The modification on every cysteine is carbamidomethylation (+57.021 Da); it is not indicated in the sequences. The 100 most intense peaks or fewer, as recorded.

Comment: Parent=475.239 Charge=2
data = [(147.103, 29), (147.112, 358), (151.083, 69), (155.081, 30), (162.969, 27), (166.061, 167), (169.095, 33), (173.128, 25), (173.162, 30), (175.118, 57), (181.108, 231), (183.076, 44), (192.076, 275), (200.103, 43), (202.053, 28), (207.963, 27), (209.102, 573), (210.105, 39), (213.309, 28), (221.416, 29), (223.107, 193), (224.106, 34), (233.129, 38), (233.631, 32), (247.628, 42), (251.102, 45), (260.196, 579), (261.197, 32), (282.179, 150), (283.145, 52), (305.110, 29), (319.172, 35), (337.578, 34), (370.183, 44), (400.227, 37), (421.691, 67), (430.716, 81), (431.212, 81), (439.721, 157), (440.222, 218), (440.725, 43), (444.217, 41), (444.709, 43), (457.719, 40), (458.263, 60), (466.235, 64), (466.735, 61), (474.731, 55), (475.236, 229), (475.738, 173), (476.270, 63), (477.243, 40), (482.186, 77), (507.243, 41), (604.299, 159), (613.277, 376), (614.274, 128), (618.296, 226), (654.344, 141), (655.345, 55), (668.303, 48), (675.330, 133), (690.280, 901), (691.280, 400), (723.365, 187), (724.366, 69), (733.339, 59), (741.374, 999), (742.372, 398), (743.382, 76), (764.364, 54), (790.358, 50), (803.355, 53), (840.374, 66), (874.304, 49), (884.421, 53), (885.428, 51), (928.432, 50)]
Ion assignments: y1 147.11; a2 181.11; b2 209.10; b2+i 210.11; y2 260.20; y2+i 261.20; y8-H2O^2 430.72; y8^2 439.72; precursor-H2O^2 466.24; precursor-H2O^2+i 466.74; precursor^2 475.24; precursor^2+i 475.74; y6 654.34; y6+i 655.35; b7 690.28; b7+i 691.28; y7-H2O 723.37; y7-H2O+i 724.37; y7 741.37; y7+i 742.37; y7+2i 743.38
Putative IDs:
- AHSGTVDLK with a sodium ion in place of a proton (+21.982 Da) (unlocalised): very likely
Measured neutral mass: 948.463 Da

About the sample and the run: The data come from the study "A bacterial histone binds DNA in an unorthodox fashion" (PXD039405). Proteins were subjected to digestion with trypsin. The technique used to fragment the peptides was HCD.